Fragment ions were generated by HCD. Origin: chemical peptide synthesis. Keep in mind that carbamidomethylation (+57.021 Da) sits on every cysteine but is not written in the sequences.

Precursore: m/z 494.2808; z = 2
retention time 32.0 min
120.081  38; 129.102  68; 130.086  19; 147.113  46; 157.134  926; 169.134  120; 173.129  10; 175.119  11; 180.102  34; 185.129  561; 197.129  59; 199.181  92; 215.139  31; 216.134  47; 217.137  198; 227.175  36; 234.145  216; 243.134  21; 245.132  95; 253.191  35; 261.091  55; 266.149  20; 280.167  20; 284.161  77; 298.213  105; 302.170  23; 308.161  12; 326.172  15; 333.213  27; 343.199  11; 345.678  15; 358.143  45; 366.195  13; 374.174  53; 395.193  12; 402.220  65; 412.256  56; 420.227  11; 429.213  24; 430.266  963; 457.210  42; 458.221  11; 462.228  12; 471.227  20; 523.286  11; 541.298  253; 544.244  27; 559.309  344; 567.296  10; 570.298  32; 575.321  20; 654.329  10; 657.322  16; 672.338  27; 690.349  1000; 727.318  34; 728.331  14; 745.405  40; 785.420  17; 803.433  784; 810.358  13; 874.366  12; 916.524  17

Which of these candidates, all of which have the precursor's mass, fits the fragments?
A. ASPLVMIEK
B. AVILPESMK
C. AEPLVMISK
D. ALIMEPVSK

ALIMEPVSK, choice D. Matched b and y ion counts: 2 for A, 2 for B, 3 for C and 12 for D.

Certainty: firm
Identified fragments: y1-H2O (129.102), y1-NH3 (130.086), y1 (147.113), a2 (157.134), internal PV-CO (169.134), b2 (185.129), internal PV (197.129), internal LI-CO (199.181), y2-H2O (216.134), internal IM-CO (217.137), internal LI (227.175), y2 (234.145), internal IM (245.132), internal ME (261.091), internal PVS-H2O (266.149), internal PVS (284.161), b3 (298.213), internal EPV-H2O (308.161), internal EPV (326.172), y3 (333.213), y6 2+ (345.678), internal MEP (358.143), internal IME (374.174), y7 2+ (402.220), y4-H2O (412.256), y4 (430.266), internal MEPV (457.210), internal IMEP (471.227), y5-H2O (541.298), y5 (559.309), y6-H2O (672.338), y6 (690.349), y7-H2O (785.420), y7 (803.433), y8 (916.524)